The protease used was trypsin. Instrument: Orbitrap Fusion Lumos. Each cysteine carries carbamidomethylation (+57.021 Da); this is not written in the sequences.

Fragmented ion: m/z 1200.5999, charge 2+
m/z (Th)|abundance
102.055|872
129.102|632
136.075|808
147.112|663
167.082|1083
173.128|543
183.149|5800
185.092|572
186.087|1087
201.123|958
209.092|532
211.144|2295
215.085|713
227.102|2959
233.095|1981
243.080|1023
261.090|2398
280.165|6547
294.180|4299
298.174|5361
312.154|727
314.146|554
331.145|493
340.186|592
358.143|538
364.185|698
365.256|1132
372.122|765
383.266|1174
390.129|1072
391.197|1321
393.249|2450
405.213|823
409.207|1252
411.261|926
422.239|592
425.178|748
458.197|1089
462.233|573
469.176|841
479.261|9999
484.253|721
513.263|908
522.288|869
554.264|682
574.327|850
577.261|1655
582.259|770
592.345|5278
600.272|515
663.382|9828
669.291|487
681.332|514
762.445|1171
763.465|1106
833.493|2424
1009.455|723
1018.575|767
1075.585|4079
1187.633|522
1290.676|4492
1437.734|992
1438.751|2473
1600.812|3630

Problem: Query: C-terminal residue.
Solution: The residue is lysine (K).

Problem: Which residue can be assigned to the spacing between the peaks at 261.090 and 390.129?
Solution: Here the gap is 129.039, a match for glutamate (E) with its residue mass of 129.043.

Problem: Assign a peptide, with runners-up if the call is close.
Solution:
#1 EMEPISIYFSQGGQAVAIGQFK | firm, 99%

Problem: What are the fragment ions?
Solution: y1 (147.112); y2 (294.180); y3 (422.239); y4 (479.261); y5 (592.345); y6 (663.382); y7 (762.445); y8 (833.493); y10 (1018.575); y11 (1075.585); y13 (1290.676); y14 (1437.734); y15 (1600.812); b2 (261.090); b3 (390.129); b5 (600.272); y1-H2O (129.102); y3-NH3 (405.213); y4-NH3 (462.233); b2-H2O (243.080); b3-H2O (372.122); b4-H2O (469.176); b5-H2O (582.259); b6-H2O (669.291); a1 (102.055); a2 (233.095); int(IS-CO) (173.128); int(PI-CO) (183.149); int(QG) (186.087); int(IS) (201.123); int(EP-H2O) (209.092); int(PI) (211.144); int(EP) (227.102); int(PIS-H2O) (280.165); int(PIS) (298.174); int(GGQA) (314.146); int(EPI) (340.186); int(MEP) (358.143); int(SIY) (364.185); int(PISI) (411.261); int(PISIY) (574.327); immonium Y (136.075)

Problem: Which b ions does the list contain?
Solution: b2, b3 and b5.

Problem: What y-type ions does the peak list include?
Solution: y1, y2, y3, y4, y5, y6, y7, y8, y10, y11, y13, y14 and y15.

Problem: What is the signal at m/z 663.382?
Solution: m/z 663.382 is labelled y6, which refers to the last 6 residues (AIGQFK), charge 1+.